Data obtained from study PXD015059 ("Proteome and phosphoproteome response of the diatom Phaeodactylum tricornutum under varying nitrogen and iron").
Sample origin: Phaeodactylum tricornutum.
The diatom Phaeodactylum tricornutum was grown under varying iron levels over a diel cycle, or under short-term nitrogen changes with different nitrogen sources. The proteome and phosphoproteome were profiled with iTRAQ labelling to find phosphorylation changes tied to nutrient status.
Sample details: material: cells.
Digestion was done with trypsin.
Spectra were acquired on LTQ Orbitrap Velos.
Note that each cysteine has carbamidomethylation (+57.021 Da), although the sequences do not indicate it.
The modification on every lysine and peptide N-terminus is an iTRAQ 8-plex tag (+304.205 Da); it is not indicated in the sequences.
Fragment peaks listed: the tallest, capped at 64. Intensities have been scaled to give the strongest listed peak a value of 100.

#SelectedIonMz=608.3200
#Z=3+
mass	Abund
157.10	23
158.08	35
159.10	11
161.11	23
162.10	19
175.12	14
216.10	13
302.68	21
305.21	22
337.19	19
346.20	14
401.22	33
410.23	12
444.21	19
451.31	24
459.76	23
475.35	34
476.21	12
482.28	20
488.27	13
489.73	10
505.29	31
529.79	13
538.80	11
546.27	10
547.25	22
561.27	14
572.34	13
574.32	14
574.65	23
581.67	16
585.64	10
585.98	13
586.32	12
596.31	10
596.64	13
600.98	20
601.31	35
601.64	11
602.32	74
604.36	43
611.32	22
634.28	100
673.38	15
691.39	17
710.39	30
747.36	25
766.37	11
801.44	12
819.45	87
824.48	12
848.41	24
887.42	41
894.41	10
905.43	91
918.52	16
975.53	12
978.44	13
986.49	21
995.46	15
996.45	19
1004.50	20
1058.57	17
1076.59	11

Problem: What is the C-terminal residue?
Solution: That is arginine (R).

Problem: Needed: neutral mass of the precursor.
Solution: 1821.938 Da, found by subtracting 1.00728 from the m/z and multiplying the difference by 3.

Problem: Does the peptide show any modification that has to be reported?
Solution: Yes. Modification(s): deamidation on N12.

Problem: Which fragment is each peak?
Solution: 157.10: int(VG), 175.12: y1, 216.10: int(SQ), 444.21: y9-H2O 2+, 476.21: y4, 505.29: b2, 547.25: y5, 602.32: parent-H2O 3+, 604.36: b3, 634.28: y6, 673.38: b4-H2O, 691.39: b4, 747.36: y7, 801.44: b5-H2O, 819.45: b5, 848.41: y8, 887.42: y9-H2O, 905.43: y9, 918.52: b6, 975.53: b7, 986.49: y10-H2O, 1004.50: y10, 1058.57: b8-H2O, 1076.59: b8

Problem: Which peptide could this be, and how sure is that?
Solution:
* AEVSQVGTISAN[+0.9840]ADR	90%

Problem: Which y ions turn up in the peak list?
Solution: y1, y4, y5, y6, y7, y8, y9 and y10.

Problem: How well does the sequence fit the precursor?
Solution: +0.4 ppm, based on a calculated m/z of 608.3198.

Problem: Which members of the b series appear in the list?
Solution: b2, b3, b4, b5, b6, b7 and b8.